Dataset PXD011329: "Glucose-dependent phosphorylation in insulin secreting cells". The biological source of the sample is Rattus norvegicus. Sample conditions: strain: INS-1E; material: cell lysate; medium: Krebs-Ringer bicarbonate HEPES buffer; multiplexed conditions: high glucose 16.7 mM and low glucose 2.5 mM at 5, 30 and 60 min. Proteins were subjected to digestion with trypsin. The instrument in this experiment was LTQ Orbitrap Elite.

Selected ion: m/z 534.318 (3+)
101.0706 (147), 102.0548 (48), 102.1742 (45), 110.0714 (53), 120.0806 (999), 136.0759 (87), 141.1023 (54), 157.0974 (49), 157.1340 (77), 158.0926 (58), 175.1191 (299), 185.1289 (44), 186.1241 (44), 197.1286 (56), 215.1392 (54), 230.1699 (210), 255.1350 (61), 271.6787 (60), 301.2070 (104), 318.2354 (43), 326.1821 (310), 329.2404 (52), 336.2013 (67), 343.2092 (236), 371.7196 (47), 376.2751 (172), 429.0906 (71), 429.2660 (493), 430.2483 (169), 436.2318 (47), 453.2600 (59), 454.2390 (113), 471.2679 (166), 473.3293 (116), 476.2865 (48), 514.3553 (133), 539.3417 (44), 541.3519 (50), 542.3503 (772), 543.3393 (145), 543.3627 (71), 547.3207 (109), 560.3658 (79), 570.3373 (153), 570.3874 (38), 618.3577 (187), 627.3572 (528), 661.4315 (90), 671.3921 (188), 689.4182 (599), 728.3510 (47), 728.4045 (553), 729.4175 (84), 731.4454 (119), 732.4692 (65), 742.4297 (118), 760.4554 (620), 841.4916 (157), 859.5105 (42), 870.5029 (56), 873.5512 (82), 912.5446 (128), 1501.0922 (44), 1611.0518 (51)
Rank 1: [TMT6plex]-AQLFALTGVQPAR
Assignment confidence: 99%
Share of listed intensity explained: 69%; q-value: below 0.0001; Protein: Ubiquitin carboxyl-terminal hydrolase (Usp14, Q5U2N2); Residues: 31-43; Species: Rattus norvegicus; Neutral mass: 1599.932 Da; Order not shown by the fragments: P11-A12
Labelled peaks:
101.0706	imm. Q
120.0806	imm. F
157.0974	int GV
157.1340	int AL-CO
158.0926	y(1)-NH3
175.1191	y(1)
185.1289	int AL
197.1286	int LT-H2O
215.1392	int LT
230.1699	cleaved tag
301.2070	b(1)
326.1821	y(3)-NH3
343.2092	y(3)
429.2660	b(2)
453.2600	y(4)-H2O
454.2390	y(4)-NH3
471.2679	y(4)
514.3553	a(3)
542.3503	b(3)
570.3373	y(5)
627.3572	y(6)
689.4182	b(4)
728.4045	y(7)
760.4554	b(5)
841.4916	y(8)